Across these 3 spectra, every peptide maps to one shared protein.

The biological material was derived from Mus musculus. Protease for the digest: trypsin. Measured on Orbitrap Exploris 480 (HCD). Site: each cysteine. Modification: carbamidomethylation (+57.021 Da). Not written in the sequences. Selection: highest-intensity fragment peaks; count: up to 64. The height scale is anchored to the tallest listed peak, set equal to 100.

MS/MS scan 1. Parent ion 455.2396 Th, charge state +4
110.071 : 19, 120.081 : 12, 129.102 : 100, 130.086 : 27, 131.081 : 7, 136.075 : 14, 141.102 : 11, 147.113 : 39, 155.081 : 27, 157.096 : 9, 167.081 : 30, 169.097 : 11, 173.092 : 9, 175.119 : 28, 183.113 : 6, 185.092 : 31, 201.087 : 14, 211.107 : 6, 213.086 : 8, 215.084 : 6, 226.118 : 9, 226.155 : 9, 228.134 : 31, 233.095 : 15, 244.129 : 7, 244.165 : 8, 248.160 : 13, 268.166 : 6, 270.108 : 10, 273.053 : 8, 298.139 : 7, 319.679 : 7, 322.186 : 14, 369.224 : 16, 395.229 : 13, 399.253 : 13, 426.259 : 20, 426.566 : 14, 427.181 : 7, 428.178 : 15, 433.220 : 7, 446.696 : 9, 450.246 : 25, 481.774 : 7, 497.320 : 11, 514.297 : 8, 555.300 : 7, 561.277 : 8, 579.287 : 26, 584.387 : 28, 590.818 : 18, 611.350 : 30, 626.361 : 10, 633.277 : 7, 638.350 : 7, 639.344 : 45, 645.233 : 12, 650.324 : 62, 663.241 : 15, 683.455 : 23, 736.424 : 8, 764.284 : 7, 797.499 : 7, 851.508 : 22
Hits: {"ASDPGLPAEEPKEKPPR": "almost certain, 99%"}
Peak identities: y11++ (639.344), y1+ (175.119), y7+ (851.508), y7++ (426.259), y10++ (590.818), y3+ (369.224), b5+ (428.178), y11+++ (426.566), y4+ (497.320), internal DPG (270.108), y5+ (626.361), internal PAE (298.139), y8-H2O++ (481.774), a2+ (131.081), y9++ (555.300), internal PAEE (427.181), internal PGL (268.166)

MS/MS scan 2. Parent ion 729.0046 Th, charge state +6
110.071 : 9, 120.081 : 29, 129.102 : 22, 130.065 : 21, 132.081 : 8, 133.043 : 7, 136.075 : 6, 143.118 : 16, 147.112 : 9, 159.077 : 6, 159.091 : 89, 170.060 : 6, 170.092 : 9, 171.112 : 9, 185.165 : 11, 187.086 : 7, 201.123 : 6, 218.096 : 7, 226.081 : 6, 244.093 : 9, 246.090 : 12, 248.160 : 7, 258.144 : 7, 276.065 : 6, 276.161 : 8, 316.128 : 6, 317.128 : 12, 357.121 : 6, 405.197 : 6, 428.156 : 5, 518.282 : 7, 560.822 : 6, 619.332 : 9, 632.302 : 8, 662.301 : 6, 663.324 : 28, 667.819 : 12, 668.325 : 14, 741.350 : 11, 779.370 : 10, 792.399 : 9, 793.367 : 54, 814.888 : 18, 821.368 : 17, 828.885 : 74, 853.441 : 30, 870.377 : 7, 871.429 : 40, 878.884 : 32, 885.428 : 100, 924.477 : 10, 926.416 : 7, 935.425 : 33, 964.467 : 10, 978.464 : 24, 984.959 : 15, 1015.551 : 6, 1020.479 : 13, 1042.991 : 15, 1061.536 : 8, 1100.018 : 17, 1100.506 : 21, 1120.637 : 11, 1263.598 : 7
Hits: {"GEVRPELGSREDMEALWENMAVIDCFASDHAPHTLEEK": "almost certain, 99%"}
Peak identities: b16++ (885.428), imm W (159.091), b15++ (828.885), b14++ (793.367), y16++ (935.425), y15++ (878.884), y7+ (853.441), imm F (120.081), b12++ (663.324), b17++ (978.464), y1-H2O+ (129.102), y14++ (821.368), b19++ (1100.018), internal LG-CO (143.118), y17++ (984.959), b18++ (1042.991), y12++ iso1 (668.325), y18++ (1020.479), internal NM (246.090), internal NMA (317.128), y12++ (667.819), y13++ (741.350), y8+ (924.477), internal LG (171.112), y5+ (619.332), y1+ (147.112), internal EN (244.093), imm H (110.071), y9+ (1061.536), y11++ (632.302), y11+ (1263.598), a3+ (258.144), imm C(cam) (133.043), y4+ (518.282), y15-NH3++ (870.377), internal NM-CO (218.096), y16-H2O++ (926.416), internal WE (316.128), internal DC (276.065), internal EN-H2O (226.081), a2+ (159.077), y3+ (405.197)

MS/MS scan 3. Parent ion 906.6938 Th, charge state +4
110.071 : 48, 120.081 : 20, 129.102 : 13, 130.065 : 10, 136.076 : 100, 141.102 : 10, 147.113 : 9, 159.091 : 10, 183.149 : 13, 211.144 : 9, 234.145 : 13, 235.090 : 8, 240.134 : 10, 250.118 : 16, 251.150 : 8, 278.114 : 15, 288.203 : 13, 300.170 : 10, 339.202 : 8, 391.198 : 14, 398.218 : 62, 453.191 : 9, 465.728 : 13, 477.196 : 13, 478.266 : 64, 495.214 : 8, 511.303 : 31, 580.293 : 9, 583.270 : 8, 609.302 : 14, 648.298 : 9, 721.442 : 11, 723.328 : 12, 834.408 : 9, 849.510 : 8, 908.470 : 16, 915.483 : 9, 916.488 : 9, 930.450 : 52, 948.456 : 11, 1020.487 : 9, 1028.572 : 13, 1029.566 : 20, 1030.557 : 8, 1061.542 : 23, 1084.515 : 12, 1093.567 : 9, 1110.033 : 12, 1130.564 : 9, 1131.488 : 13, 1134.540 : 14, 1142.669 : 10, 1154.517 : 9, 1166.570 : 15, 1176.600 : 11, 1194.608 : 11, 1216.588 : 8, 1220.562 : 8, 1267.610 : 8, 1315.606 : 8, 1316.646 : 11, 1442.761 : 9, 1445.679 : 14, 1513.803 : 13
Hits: {"IFHLPLQEDTYVEVDLEHEWTVPSHMPFSK": "almost certain, 99%"}
Peak identities: imm Y (136.076), y4+ (478.266), b3+ (398.218), y8+ (930.450), imm H (110.071), b4+ (511.303), imm F (120.081), y5+ (609.302), y12+ (1445.679), y8++ (465.728), y1-H2O+ (129.102), internal LP-CO (183.149), y2+ (234.145), y18++ (1084.515), b10+ (1194.608), b6+ (721.442), y11+ (1316.646), b10-H2O+ (1176.600), imm W (159.091), y1+ (147.113), y10+ (1130.564), internal LP (211.144), internal HEW (453.191), b9+ (1093.567), internal PLQ (339.202), internal PLQED (583.270), internal HL (251.150)

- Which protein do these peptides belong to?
  Multifunctional protein CAD (Cad, B2RQC6).